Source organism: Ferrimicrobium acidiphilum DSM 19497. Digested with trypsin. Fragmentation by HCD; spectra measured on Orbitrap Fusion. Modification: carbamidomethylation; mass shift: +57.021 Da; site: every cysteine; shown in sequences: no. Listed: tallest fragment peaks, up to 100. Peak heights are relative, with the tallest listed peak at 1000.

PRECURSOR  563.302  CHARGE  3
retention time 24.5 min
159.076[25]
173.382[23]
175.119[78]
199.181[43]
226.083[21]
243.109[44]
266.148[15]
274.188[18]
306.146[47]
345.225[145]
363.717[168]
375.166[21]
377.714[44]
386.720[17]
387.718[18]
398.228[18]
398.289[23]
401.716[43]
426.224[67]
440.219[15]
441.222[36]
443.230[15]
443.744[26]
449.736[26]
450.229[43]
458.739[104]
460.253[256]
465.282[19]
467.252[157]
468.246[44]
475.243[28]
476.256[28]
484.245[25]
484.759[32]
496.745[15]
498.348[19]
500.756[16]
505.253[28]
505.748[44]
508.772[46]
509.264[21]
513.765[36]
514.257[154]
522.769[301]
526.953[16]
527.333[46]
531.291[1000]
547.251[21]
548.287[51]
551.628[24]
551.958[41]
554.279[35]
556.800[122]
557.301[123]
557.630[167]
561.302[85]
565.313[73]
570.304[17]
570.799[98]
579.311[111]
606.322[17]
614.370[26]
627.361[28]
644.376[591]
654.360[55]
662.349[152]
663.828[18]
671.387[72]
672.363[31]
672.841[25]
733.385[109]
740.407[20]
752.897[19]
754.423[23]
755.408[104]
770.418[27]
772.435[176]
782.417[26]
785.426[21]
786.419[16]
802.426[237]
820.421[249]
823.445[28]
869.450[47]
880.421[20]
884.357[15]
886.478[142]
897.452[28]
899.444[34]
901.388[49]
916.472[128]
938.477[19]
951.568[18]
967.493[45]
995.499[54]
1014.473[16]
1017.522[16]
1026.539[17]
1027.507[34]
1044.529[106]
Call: RKLESGMNQLADAVR (near certain)
Elemental formula: C69H122N24O23S | Theoretical neutral mass: 1686.8835 Da | Share of listed intensity explained: 64% | Protein match: Chaperonin GroEL (groL2, A0A0D8FWT3) | Position in protein: 13-27 | Order taken from the database: R1-L3
Peak identities: y5 at 531.291, y6 at 644.376, b9^2 at 522.769, y4 at 460.253, b7 at 802.426, y7 at 772.435, precursor-NH3^3 at 557.630, y3 at 345.225, y8 at 886.478, b8 at 916.472, precursor-H2O^3 at 557.301, b10^2 at 579.311, b9 at 1044.529, b8^2 at 458.739, y7-NH3 at 755.408, b10-NH3^2 at 570.799, y1 at 175.119, b6 at 671.387, b6-NH3 at 654.360, y8-NH3 at 869.450, b4 at 527.333, y7-H2O^2 at 377.714, int. NQ at 243.109, b8-NH3^2 at 450.229, b7^2 at 401.716, b9-H2O^2 at 513.765, b9-NH3 at 1027.507, b8-NH3 at 899.444, b8-H2O^2 at 449.736, b5 at 614.370, y8^2 at 443.744, b3 at 398.289, y7-H2O at 754.423, y9^2 at 509.264, y2 at 274.188, b12-NH3^2 at 663.828, y7^2 at 386.720, b10-H2O^2 at 570.304, b11-NH3^2 at 606.322, y9 at 1017.522, y4-NH3 at 443.230, y5^2 at 266.148
Another precursor seems to contribute: TGFSATGELSR (2+), giving b2 at 159.076, b3 at 306.146, y5 at 561.302, y6 at 662.349, y7 at 733.385, y8 at 820.421, y9 at 967.493